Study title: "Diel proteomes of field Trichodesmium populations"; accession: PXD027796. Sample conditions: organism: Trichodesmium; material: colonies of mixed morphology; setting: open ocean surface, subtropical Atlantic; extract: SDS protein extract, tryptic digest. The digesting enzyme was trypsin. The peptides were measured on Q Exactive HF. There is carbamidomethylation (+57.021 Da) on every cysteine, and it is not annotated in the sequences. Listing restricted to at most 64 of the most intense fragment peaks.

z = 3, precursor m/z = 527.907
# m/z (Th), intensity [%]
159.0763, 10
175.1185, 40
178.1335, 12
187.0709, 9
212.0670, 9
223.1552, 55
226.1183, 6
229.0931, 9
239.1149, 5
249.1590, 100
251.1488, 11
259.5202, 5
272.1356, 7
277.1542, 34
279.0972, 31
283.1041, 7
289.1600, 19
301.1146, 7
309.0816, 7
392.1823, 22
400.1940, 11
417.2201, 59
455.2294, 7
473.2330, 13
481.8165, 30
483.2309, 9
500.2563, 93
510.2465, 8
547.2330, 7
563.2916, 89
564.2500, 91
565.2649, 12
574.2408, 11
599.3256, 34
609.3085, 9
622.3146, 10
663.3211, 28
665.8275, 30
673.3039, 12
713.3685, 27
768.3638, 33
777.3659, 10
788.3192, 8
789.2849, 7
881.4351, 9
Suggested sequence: IYDANNNNVM[+15.9949]QNR (confident)
Matched intensity: 62%; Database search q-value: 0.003; Measured neutral mass: 1580.699 Da; Order not shown by the fragments: I1-Y2, A4-N7
Peak identities: 159.08 [internal-DA-CO] | 175.12 [y1] | 187.07 [internal-DA] | 229.09 [internal-NN] | 249.16 [a2] | 272.14 [y2-NH3] | 277.15 [b2] | 279.10 [internal-YD] | 289.16 [y2] | 301.11 [internal-DAN] | 392.18 [b3] | 400.19 [y3-NH3] | 417.22 [y3] | 500.26 [y4-CH4SO] | 547.23 [y4-NH3] | 564.25 [y4] | 599.33 [y5-CH4SO] | 663.32 [y5] | 713.37 [y6-CH4SO] | 777.37 [y6] | 788.32 [b7-NH3]